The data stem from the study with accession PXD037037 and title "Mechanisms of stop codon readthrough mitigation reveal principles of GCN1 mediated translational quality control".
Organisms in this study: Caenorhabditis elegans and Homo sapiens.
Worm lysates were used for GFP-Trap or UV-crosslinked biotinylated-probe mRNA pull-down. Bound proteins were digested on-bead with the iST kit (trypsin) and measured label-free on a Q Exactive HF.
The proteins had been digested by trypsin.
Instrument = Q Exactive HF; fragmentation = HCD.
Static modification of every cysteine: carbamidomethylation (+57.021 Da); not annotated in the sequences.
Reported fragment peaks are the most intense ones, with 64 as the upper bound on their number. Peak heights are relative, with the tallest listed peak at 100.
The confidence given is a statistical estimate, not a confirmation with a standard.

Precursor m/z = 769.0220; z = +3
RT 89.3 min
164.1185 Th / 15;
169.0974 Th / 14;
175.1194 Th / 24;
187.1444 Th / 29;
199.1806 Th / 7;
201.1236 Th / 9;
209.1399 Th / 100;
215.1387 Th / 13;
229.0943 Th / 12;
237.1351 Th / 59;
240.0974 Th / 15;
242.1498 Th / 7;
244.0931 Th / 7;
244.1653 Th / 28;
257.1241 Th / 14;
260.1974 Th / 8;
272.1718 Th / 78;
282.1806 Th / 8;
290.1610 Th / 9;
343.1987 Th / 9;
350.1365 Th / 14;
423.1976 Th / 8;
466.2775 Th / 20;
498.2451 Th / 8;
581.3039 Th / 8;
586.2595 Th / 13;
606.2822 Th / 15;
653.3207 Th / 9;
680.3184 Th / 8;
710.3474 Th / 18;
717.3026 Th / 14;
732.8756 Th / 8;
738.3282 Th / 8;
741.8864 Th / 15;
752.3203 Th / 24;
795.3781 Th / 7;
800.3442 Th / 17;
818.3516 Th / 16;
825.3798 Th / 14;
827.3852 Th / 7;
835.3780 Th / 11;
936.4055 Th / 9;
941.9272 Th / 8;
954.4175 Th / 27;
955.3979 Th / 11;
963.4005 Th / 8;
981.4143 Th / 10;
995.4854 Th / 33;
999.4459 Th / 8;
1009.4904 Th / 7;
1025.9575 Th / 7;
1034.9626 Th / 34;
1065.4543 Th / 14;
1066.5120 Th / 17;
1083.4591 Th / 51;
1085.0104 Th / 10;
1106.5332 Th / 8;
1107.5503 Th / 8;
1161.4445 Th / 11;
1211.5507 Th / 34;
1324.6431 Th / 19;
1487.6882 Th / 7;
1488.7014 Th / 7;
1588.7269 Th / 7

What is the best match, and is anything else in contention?
#1 HVADYMTYLKEEDEDRYK (confident, 99%)

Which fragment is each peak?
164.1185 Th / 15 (unknown);
169.0974 Th / 14 (unknown);
175.1194 Th / 24 (unknown);
187.1444 Th / 29 (unknown);
199.1806 Th / 7 (unknown);
201.1236 Th / 9 (unknown);
209.1399 Th / 100 (a2);
215.1387 Th / 13 (unknown);
229.0943 Th / 12 (unknown);
237.1351 Th / 59 (b2);
240.0974 Th / 15 (unknown);
242.1498 Th / 7 (unknown);
244.0931 Th / 7 (unknown);
244.1653 Th / 28 (unknown);
257.1241 Th / 14 (unknown);
260.1974 Th / 8 (unknown);
272.1718 Th / 78 (unknown);
282.1806 Th / 8 (unknown);
290.1610 Th / 9 (b3-H2O);
343.1987 Th / 9 (unknown);
350.1365 Th / 14 (int(ADY));
423.1976 Th / 8 (b4);
466.2775 Th / 20 (y3);
498.2451 Th / 8 (unknown);
581.3039 Th / 8 (y4);
586.2595 Th / 13 (b5);
606.2822 Th / 15 (y9²⁺);
653.3207 Th / 9 (unknown);
680.3184 Th / 8 (unknown);
710.3474 Th / 18 (y5);
717.3026 Th / 14 (b6);
732.8756 Th / 8 (unknown);
738.3282 Th / 8 (unknown);
741.8864 Th / 15 (unknown);
752.3203 Th / 24 (unknown);
795.3781 Th / 7 (unknown);
800.3442 Th / 17 (b7-H2O);
818.3516 Th / 16 (b7);
825.3798 Th / 14 (y6);
827.3852 Th / 7 (unknown);
835.3780 Th / 11 (unknown);
936.4055 Th / 9 (y7-H2O);
941.9272 Th / 8 (y14²⁺);
954.4175 Th / 27 (y7);
955.3979 Th / 11 (unknown);
963.4005 Th / 8 (b8-H2O);
981.4143 Th / 10 (b8);
995.4854 Th / 33 (unknown);
999.4459 Th / 8 (y15²⁺);
1009.4904 Th / 7 (unknown);
1025.9575 Th / 7 (y16-H2O²⁺);
1034.9626 Th / 34 (y16²⁺);
1065.4543 Th / 14 (y8-H2O);
1066.5120 Th / 17 (unknown);
1083.4591 Th / 51 (y8);
1085.0104 Th / 10 (unknown);
1106.5332 Th / 8 (unknown);
1107.5503 Th / 8 (unknown);
1161.4445 Th / 11 (unknown);
1211.5507 Th / 34 (y9);
1324.6431 Th / 19 (y10);
1487.6882 Th / 7 (y11);
1488.7014 Th / 7 (y11 isotope);
1588.7269 Th / 7 (unknown)

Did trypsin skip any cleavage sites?
2, after K10 and R16.

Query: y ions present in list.
y3, y4, y5, y6, y7, y8, y9, y10, y11, y14, y15 and y16.

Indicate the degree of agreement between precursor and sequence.
Calculation gives m/z 769.0196, hence an error of +3.2 ppm.

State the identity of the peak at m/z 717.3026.
The m/z 717.3026 peak is b6, meaning the first 6 residues (HVADYM), charge 1+.